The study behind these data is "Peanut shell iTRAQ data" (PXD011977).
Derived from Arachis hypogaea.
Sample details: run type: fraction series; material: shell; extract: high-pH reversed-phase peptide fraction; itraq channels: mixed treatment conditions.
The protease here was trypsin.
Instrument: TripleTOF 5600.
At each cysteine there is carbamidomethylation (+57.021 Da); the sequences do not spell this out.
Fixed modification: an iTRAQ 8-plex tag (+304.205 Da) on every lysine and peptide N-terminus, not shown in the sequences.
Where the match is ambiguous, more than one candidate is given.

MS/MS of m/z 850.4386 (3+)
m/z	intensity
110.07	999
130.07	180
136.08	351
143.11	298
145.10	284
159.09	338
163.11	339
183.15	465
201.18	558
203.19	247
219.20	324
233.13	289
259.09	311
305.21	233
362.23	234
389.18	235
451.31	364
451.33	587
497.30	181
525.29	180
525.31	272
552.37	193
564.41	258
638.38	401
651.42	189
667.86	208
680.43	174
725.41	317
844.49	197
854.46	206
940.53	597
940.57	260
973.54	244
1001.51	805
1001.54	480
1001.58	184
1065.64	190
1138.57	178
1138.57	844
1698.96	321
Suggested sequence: GYLSFEHITWAPYQTK (prob. 0.99)
Mods: only the fixed ones
Monoisotopic mass: 2548.3576 Da
Error: -24.9 ppm
Cleavages seen: 10 of 15
Organism: Arachis hypogaea
Neutral mass: 2548.294 Da
Assignments:
110.07	999	imm(H)
130.07	180	?
136.08	351	imm(Y)
143.11	298	?
145.10	284	?
159.09	338	imm(W)
163.11	339	?
183.15	465	?
201.18	558	?
203.19	247	?
219.20	324	?
233.13	289	?
259.09	311	?
305.21	233	cleaved tag
362.23	234	b1
389.18	235	int PYQ
451.31	364	y1
451.33	587	?
497.30	181	a2
525.29	180	?
525.31	272	b2
552.37	193	y2
564.41	258	?
638.38	401	b3
651.42	189	?
667.86	208	b9-H2O++
680.43	174	y3
725.41	317	b4
844.49	197	?
854.46	206	b5-H2O
940.53	597	y5
940.57	260	?
973.54	244	?
1001.51	805	b6
1001.54	480	?
1001.58	184	?
1065.64	190	?
1138.57	178	?
1138.57	844	b7
1698.96	321	?